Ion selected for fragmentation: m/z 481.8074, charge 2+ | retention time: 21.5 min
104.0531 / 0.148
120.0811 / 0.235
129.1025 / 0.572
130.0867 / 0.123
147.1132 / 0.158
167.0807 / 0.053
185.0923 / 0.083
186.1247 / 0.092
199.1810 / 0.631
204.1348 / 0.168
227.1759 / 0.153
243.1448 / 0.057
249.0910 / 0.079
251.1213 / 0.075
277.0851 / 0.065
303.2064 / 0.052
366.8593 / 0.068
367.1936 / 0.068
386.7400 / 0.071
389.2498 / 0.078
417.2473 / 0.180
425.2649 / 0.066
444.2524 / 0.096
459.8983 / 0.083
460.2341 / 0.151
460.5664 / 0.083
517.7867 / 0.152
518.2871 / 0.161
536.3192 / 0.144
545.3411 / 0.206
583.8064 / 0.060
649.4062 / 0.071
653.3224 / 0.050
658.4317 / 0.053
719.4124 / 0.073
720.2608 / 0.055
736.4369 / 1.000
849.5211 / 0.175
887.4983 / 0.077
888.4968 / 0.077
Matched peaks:
mz,ion
120.0811,Imm-F
129.1025,y1-H2O
130.0867,y1-NH3
147.1132,y1
199.1810,a2
227.1759,b2
243.1448,int. NK
389.2498,y3
425.2649,y7++
536.3192,y4
649.4062,y5
719.4124,y6-NH3
736.4369,y6
849.5211,y7
Candidate: IISIFNKK
Certainty: very high, 99%
Modified residues: none
Formula: C46H79N11O11
Calculated monoisotopic mass: 961.5961 Da
Precursor mass error: +4.4 ppm
Bond coverage: 6 of 7
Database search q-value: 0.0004
Species: Methanococcus maripaludis
Neutral mass: 961.600 Da
Order not shown by the fragments: N6-K7

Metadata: The study's record names Nitratidesulfovibrio vulgaris str. Hildenborough and Methanococcus maripaludis S2. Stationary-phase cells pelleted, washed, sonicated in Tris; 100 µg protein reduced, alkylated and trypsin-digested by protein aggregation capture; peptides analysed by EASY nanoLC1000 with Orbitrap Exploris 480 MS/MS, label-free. The peptides come from proteins digested with trypsin. Fragment spectra were generated by HCD and measured on Orbitrap Exploris 480.